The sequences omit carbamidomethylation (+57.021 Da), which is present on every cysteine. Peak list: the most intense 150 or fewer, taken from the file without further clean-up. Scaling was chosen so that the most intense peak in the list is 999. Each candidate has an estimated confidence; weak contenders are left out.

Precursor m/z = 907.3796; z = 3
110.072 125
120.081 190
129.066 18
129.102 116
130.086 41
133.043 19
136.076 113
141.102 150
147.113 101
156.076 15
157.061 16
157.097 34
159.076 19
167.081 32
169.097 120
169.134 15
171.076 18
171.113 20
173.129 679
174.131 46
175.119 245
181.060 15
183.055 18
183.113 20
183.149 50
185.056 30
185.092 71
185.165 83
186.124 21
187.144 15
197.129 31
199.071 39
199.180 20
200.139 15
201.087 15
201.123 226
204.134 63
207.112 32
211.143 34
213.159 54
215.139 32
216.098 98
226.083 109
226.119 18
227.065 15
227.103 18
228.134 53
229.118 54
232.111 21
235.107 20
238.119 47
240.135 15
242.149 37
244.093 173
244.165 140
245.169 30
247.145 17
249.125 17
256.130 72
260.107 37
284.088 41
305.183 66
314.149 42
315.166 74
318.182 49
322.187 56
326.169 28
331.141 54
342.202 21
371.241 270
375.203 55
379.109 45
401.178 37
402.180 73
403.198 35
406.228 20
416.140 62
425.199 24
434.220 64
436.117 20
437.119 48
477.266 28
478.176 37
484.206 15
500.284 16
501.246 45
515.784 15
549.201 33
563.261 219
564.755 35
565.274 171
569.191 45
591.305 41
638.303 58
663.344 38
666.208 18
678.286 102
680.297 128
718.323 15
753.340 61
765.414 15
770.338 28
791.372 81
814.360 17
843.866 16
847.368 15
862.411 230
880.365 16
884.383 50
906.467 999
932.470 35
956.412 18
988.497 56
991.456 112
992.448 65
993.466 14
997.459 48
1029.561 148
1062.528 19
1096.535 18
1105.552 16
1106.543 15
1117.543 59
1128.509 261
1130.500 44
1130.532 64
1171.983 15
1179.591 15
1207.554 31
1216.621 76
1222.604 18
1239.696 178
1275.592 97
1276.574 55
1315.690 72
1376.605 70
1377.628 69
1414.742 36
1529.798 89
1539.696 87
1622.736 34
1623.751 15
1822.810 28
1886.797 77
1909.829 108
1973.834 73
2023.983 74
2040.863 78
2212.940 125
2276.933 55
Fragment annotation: y1 at 175.12, y3 at 434.22, y4 at 563.26, y5 at 678.29, y6 at 791.37, y7 at 862.41, y8 at 991.46, y9 at 1128.51, y9++ at 564.76, y10 at 1275.59, y10++ at 638.30, y11 at 1376.61, y12 at 1539.70, y12++ at 770.34, y13++ at 843.87, y15 at 1886.80, y16 at 1973.83, y19 at 2276.93, b2 at 201.12, b3 at 315.17, y11-NH3++ at 680.30, y13-CH4SO at 1622.74, y15-CH4SO at 1822.81, y16-CH4SO at 1909.83, y19-CH4SO at 2212.94, b2-H2O at 183.11, b5-NH3 at 484.21, a2 at 173.13, internal SA at 159.08, internal LN-CO at 200.14, internal AE at 201.09, internal NE-CO at 216.10, internal NE-H2O at 226.08, internal LN at 228.13, internal ID at 229.12, internal MQ-CO at 232.11, internal NE at 244.09, internal TF at 249.13, internal MQ at 260.11, internal NEGD at 416.14, immonium H at 110.07, immonium F at 120.08, immonium Y at 136.08, a2 isotope at 174.13, y13-CH4SO isotope at 1623.75
Peptide matches:
* SLNEGDMSAEM[Oxidation]YTFHEAIDEMQR [75%]
* SLNEGDM[Oxidation]SAEMYTFHEAIDEMQR [25%]
The doubt is over which residue is modified.
Precursor neutral mass: 2719.117 Da

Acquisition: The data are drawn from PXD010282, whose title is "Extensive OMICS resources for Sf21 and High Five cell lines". Species listed for the study: Spodoptera frugiperda and Trichoplusia ni. Sample details: strain: Sf21; material: cells; extract: tryptic peptides, high pH reversed-phase prefractionated; method: MaxQuant Andromeda peak list, HCD FTMS. Proteins were digested with trypsin. Multiply charged fragments may be listed at their singly charged m/z, since the data were charge-deconvoluted.